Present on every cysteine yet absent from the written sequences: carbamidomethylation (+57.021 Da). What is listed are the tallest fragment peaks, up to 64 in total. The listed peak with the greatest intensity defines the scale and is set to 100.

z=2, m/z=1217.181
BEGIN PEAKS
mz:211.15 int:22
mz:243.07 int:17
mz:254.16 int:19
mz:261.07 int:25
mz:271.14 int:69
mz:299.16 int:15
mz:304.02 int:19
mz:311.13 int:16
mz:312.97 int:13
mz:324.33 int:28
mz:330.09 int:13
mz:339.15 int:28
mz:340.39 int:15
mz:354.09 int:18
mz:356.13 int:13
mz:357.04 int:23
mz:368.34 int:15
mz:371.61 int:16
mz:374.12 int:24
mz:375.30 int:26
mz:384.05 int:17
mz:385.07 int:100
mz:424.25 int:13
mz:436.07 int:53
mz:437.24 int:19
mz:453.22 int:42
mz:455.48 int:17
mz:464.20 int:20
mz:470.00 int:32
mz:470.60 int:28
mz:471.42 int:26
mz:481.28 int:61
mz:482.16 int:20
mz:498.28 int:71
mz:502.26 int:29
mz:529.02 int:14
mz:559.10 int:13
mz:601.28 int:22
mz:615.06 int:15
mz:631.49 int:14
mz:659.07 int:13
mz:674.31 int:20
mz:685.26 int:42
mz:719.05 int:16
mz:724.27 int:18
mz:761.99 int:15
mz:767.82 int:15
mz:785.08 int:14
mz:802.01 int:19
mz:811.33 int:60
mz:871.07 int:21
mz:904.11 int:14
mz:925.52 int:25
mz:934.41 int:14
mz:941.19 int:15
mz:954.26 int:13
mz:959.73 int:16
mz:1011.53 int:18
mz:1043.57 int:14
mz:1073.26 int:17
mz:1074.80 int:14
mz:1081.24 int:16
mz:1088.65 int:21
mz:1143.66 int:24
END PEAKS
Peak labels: 261.07 is y2; 374.12 is y3; 502.26 is y4; 811.33 is y7; 925.52 is y8; 1088.65 is y9; 271.14 is b3; 385.07 is b4; 498.28 is b5; 934.41 is b9; 356.13 is y3-H2O; 254.16 is b3-NH3; 481.28 is b5-NH3; 243.07 is a3 or y2-H2O; 482.16 is b5-NH3 iso1
Best match: NGVNIPIILFTYYNPVLQLNK (prob. 0.99)
Modifications: none; Monoisotopic mass: 2432.3468 Da; Protein match: Tryptophan synthase alpha chain (trpA, P07601); Residues: 85-105; Measured neutral mass: 2432.347 Da

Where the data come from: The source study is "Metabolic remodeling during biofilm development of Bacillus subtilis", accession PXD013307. The sample is from Bacillus subtilis subsp. subtilis NCIB 3610 = ATCC 6051 = DSM 10. Experimental condition: strain: NCIB 3610; material: pellicle biofilm cells; time: 28 h. Peptides were produced with trypsin as the protease. The fragments were produced by HCD. Fragments were measured at unit resolution, so match them within 0.5 m/z.